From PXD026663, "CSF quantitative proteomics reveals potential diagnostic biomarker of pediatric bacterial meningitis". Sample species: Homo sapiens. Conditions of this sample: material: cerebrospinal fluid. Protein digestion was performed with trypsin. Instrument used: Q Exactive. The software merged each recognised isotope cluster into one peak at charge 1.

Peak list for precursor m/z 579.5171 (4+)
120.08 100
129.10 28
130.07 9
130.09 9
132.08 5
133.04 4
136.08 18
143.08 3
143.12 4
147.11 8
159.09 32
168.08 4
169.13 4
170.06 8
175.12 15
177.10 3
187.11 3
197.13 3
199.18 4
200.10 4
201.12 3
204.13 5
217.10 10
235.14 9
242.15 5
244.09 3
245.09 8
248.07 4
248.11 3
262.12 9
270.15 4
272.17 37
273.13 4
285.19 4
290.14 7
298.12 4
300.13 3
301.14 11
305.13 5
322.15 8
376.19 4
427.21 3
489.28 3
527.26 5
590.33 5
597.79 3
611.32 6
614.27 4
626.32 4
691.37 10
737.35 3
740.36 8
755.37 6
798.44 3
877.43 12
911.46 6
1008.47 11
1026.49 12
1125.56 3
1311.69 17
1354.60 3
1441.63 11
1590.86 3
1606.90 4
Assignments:
m/z 175.12: y1 +R
m/z 290.14: y2 +N[+0.9840]
m/z 427.21: y3 +H
m/z 611.32: y5 +AL
m/z 740.36: y6 +E
m/z 877.43: y7 +H
m/z 1008.47: y8 +M
m/z 597.79: y10^2 +SV
m/z 1354.60: y11 +C[+57.0215]
m/z 1441.63: y12 +S
m/z 614.27: b5
m/z 298.12: b2-17
m/z 300.13: int. QGN
m/z 120.08: Imm-F
m/z 133.04: Imm-C(cam)
m/z 159.09: Imm-W
Proposed sequence: WQQGNIFSC[+57.0215]SVMHEALHN[+0.9840]R
Match confidence: firm, 99%
PTMs: carbamidomethylation on C9 and deamidation on N18
Elemental formula: C99H147N31O30S2
Theoretical neutral mass: 2314.0372 Da
Error: +0.9 ppm
Backbone bonds with an ion: 11 of 18
Observed mass: 2314.039 Da
Residues whose order the peaks leave open: W1-N5, I6-F7, S10-V11, A15-L16